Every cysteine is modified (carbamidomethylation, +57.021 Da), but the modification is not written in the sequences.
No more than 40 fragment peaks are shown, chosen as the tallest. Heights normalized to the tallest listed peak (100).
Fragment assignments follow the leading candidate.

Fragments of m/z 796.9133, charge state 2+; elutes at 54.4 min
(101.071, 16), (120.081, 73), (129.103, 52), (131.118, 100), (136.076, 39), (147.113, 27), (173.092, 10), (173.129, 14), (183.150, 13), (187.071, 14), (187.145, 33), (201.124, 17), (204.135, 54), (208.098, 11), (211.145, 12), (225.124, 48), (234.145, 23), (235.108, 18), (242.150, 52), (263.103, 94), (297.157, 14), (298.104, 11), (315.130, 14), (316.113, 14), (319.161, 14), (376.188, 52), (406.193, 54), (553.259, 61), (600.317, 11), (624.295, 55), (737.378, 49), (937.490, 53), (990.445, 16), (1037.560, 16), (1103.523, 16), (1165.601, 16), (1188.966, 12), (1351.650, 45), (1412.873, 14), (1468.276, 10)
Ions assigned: y1 +K (147.113) | y2 +G (204.135) | y3 +D (319.161) | y4 +S (406.193) | y5 +F (553.259) | y6 +A (624.295) | y7 +L (737.378) | y9 +SI (937.490) | y11 +EV (1165.601) | y13 +GE (1351.650) | b2 +LQ (242.150) | y1-18 (129.103) | b2-17 (225.124) | internal SI-28 (173.129) | internal GE (187.071) | internal SI (201.124) | internal FS (235.108) | internal GEE-18 (298.104) | internal QGE (315.130) | internal GEE (316.113) | Q immonium (101.071) | F immonium (120.081)
First choice: LQGEEVSILAFSDGK
Probability correct: 99%
Modified residues: none; Explained intensity: 61%; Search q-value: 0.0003; Precursor neutral mass: 1591.812 Da; Order not shown by the fragments: L1-Q2, G3-E4, E5-V6, S7-I8

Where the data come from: Experimental condition: organism: Treponema pedis; material: cell pellet. Digestion: trypsin. Analysis was carried out on Q Exactive.